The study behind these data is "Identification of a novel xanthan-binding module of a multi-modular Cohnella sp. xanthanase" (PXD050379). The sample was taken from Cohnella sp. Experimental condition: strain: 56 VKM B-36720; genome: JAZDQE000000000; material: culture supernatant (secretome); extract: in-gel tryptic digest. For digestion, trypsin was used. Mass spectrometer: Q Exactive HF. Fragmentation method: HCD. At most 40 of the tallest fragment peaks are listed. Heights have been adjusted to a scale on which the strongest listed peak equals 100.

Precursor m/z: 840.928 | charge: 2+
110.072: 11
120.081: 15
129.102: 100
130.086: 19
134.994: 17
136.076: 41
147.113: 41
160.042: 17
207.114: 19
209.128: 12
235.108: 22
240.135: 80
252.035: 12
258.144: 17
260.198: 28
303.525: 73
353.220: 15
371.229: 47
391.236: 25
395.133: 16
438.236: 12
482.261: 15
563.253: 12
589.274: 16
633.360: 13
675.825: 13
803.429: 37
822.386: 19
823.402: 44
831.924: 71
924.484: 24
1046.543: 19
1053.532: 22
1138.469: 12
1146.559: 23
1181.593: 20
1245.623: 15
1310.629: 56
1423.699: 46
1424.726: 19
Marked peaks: none
Likeliest peptide: unknown